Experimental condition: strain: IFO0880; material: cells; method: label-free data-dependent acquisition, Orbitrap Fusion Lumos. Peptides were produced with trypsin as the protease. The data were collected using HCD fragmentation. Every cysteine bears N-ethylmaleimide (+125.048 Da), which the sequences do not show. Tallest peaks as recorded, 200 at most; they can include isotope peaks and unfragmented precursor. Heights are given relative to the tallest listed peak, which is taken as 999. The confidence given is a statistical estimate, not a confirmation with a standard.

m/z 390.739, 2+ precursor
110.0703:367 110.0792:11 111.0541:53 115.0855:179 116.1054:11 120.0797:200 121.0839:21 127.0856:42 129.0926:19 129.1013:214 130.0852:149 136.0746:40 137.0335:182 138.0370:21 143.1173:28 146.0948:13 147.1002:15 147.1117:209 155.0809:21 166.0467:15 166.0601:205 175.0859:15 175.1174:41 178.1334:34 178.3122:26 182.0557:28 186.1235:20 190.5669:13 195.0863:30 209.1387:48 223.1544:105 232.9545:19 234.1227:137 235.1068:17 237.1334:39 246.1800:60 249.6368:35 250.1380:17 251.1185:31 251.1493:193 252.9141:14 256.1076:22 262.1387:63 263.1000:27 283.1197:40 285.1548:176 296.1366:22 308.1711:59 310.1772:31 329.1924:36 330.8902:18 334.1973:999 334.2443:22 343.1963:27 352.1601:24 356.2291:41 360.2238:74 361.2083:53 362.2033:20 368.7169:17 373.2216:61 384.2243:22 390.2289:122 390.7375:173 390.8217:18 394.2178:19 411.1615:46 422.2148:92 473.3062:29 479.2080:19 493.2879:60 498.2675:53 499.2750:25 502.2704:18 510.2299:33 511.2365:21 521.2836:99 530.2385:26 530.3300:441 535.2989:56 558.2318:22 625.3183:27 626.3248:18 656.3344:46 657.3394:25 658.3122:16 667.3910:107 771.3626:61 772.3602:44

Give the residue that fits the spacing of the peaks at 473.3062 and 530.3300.
The separation is 57.0238, consistent with glycine (G) at residue mass 57.0215.

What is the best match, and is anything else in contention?
* IHGINVK [99%]

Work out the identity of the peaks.
334.1973 = y6++, 530.3300 = y5, 110.0703 = imm H, 129.1013 = y1-H2O, 147.1117 = y1, 251.1493 = b2, 285.1548 = internal-GIN, 390.7375 = precursor++, 130.0852 = y1-NH3, 667.3910 = y6, 223.1544 = a2, 422.2148 = internal-HGIN, 360.2238 = y3, 246.1800 = y2, 308.1711 = b3, 535.2989 = b5, 195.0863 = internal-HG, 473.3062 = y4, 343.1963 = y3-NH3, 384.2243 = internal-GINV

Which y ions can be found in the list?
y1, y2, y3, y4, y5 and y6.